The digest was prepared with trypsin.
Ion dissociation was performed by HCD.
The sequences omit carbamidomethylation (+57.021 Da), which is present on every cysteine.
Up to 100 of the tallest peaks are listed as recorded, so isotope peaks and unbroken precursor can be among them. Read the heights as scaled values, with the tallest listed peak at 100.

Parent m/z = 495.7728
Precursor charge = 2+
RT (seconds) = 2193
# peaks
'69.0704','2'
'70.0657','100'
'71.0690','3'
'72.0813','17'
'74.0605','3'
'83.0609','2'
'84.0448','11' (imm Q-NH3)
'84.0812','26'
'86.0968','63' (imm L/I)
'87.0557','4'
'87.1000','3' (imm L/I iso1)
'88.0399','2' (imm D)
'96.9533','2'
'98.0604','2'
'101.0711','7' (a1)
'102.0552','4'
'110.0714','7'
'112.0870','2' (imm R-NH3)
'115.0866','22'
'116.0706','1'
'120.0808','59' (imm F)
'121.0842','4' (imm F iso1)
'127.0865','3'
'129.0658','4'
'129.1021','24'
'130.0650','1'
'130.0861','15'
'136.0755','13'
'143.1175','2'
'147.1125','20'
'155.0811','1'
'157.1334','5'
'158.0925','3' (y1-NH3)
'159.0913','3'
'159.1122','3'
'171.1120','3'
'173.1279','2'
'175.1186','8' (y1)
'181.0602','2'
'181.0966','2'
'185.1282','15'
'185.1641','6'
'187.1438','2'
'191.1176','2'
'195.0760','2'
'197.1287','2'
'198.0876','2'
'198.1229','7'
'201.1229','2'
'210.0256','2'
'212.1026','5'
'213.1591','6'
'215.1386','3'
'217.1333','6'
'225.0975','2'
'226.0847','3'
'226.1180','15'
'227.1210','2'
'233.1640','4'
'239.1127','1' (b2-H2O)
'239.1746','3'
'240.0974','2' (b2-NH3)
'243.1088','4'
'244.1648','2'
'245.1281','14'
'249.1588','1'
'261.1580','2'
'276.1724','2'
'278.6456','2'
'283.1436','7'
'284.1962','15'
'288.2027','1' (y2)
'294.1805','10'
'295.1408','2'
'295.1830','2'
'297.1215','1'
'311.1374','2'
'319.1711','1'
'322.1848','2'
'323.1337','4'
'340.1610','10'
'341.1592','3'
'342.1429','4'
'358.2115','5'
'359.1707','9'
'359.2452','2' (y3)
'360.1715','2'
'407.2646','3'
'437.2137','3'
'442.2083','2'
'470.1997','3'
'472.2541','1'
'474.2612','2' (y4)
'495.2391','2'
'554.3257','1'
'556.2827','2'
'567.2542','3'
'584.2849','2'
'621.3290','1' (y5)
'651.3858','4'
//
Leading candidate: QQLFDALR
Certainty: moderate, 75%